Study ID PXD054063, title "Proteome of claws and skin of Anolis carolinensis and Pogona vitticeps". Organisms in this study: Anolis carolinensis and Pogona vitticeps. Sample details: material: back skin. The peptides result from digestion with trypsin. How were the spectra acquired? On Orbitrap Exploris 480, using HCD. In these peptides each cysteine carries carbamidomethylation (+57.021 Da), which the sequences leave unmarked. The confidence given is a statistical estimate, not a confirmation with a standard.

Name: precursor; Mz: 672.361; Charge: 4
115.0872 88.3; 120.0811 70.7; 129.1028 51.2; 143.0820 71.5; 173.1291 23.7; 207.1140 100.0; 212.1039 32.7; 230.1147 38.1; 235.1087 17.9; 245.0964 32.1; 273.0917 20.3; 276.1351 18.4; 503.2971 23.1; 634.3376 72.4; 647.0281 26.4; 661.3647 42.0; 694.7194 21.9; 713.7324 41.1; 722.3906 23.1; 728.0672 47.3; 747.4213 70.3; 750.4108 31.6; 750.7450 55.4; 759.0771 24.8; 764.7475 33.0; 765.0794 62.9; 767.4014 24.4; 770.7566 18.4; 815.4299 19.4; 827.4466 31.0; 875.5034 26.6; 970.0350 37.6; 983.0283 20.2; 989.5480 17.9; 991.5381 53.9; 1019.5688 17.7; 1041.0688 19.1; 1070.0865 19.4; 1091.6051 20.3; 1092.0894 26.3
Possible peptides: {"AASFQTVSQLHK(carb)ENLNKLMTNLR": "leaning", "AASFQTVSQLHKENLNK(carb)LMTNLR": "doubtful"}
Peak assignments for the first candidate: 207.1140 is int(SF-28); 115.0872 is a2; 634.3376 is y5; 143.0820 is b2; 120.0811 is F immonium; 747.4213 is y6; 991.5381 is y16^2; 728.0672 is y18^3; 661.3647 is y16^3; 230.1147 is b3; 212.1039 is b3-18; 750.4108 is y12-17^2; 827.4466 is y13^2; 875.5034 is y7; 503.2971 is y4; 1091.6051 is y18^2; 983.0283 is y16-17^2; 1041.0688 is y17^2; 770.7566 is y19^3; 276.1351 is int(FQ); 989.5480 is y8; 235.1087 is int(SF)